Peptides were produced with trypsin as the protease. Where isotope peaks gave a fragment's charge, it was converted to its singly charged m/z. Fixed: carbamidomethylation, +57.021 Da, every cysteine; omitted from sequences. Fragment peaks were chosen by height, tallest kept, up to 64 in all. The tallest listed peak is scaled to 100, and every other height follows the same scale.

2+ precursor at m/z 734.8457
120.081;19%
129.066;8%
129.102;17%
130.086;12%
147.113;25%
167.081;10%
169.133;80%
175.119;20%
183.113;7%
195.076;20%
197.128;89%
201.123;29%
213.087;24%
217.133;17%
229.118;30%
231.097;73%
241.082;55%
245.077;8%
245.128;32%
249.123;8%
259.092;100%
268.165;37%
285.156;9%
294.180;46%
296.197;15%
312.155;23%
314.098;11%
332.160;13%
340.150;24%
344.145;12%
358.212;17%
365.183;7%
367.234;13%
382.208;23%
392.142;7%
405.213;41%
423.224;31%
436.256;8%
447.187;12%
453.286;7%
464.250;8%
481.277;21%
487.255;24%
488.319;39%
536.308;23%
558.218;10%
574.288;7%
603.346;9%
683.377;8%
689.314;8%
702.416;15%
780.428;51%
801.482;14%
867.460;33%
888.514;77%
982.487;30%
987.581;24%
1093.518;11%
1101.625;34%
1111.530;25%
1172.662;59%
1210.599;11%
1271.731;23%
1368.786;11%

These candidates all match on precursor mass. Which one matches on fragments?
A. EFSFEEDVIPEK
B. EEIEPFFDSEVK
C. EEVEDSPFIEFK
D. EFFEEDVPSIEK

C. b and y ions with a match: 1 for A, 3 for B, 11 for C and 1 for D.

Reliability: 99%
Fragment assignments: y1 (147.113) | y2 (294.180) | y3 (423.224) | y4 (536.308) | y5 (683.377) | y6 (780.428) | y7 (867.460) | y8 (982.487) | y9 (1111.530) | y10 (1210.599) | b2 (259.092) | y1-18 (129.102) | y1-17 (130.086) | y3-18 (405.213) | y6-17^2 (382.208) | y9-18 (1093.518) | b2-18 (241.082) | b3-18 (340.150) | a2 (231.097) | int SPF (332.160) | int VED (344.145) | int PFI (358.212) | int DSPF (447.187) | int PFIE (487.255) | Imm-F (120.081)